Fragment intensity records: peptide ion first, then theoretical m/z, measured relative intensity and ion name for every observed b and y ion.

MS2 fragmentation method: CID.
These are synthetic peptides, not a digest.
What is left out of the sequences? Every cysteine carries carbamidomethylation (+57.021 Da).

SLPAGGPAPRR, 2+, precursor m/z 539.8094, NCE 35
[175.119 4] [y1]
[201.123 2] [b2]
[298.176 2] [b3]
[327.196 2] [y6^2]
[355.706 3] [y7^2]
[428.273 3] [y3]
[439.751 100] [y9^2]
[496.293 3] [y10^2]
[580.309 1] [b7]
[596.363 4] [y5]
[653.384 2] [y6]
[710.406 3] [y7]
[781.443 2] [y8]
[878.495 4] [y9]
[904.500 7] [b10]

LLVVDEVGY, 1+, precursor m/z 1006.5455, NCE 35
[326.244 2] [b3]
[425.312 5] [b4]
[467.214 1] [y4]
[540.339 8] [b5]
[582.241 4] [y5]
[669.382 63] [b6]
[681.309 7] [y6]
[768.450 100] [b7]
[780.377 8] [y7]
[825.472 47] [b8]
[893.461 5] [y8]

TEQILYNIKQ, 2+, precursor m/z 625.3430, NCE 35
[231.098 11] [b2]
[275.171 39] [y2]
[359.156 31] [b3]
[388.255 16] [y3]
[389.727 2] [y6^2]
[446.269 1] [y7^2]
[472.240 41] [b4]
[502.298 97] [y4]
[510.298 50] [y8^2]
[552.308 18] [b9^2]
[574.819 21] [y9^2]
[585.324 46] [b5]
[665.362 100] [y5]
[748.388 40] [b6]
[778.446 70] [y6]
[862.430 12] [b7]
[891.530 38] [y7]
[975.515 90] [b8]
[1019.588 26] [y8]
[1103.609 82] [b9]

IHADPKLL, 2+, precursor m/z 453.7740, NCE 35
[132.102 1] [y1]
[245.186 10] [y2]
[251.150 35] [b2]
[322.187 7] [b3]
[331.685 8] [b6^2]
[388.227 53] [b7^2]
[397.232 44] [y7^2]
[437.214 100] [b4]
[470.334 86] [y4]
[585.361 4] [y5]
[656.398 37] [y6]
[662.362 21] [b6]
[775.446 3] [b7]

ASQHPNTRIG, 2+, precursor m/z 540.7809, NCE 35
[318.148 1] [b6^2]
[329.188 2] [y6^2]
[345.224 7] [y3]
[397.717 28] [y7^2]
[424.194 40] [b4]
[446.723 19] [b8^2]
[461.746 4] [y8^2]
[503.265 17] [b9^2]
[505.262 10] [y9^2]
[560.315 4] [y5]
[635.290 2] [b6]
[657.368 100] [y6]
[794.427 15] [y7]

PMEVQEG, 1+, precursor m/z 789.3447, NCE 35
[229.101 3] [b2]
[333.140 9] [y3]
[358.143 36] [b3]
[432.209 6] [y4]
[457.212 44] [b4]
[561.251 4] [y5]
[585.270 53] [b5]
[692.292 2] [y6]
[714.313 100] [b6]

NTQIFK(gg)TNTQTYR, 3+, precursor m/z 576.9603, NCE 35
[175.119 2] [y1]
[216.098 22] [b2]
[284.148 1] [y4^2]
[334.672 6] [y5^2]
[338.182 8] [y2]
[344.156 28] [b3]
[391.693 6] [y6^2]
[423.727 3] [b6^2]
[439.230 37] [y3]
[442.217 25] [y7^2]
[457.241 43] [b4]
[474.251 4] [b7^2]
[531.272 9] [b8^2]
[563.286 23] [y8^2]
[567.289 34] [y4]
[581.796 1] [b9^2]
[604.309 15] [b5]
[636.820 100] [y9^2]
[645.826 5] [b10^2]
[668.336 37] [y5]
[693.362 78] [y10^2]
[696.349 2] [b11^2]
[757.392 72] [y11^2]
[782.379 18] [y6]
[807.915 6] [y12^2]
[846.447 10] [b6]
[883.427 13] [y7]
[947.495 4] [b7]
[1061.537 2] [b8]

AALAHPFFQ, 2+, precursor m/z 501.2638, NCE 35
[143.081 3] [b2]
[147.076 11] [y1]
[256.166 12] [b3]
[294.145 23] [y2]
[327.203 24] [b4]
[338.166 2] [y5^2]
[354.695 3] [b7^2]
[373.685 2] [y6^2]
[428.229 24] [b8^2]
[430.227 51] [y7^2]
[441.213 100] [y3]
[464.262 70] [b5]
[465.745 24] [y8^2]
[538.266 39] [y4]
[561.314 5] [b6]
[675.325 19] [y5]
[708.383 38] [b7]
[746.362 52] [y6]
[855.451 94] [b8]
[859.446 63] [y7]
[930.483 2] [y8]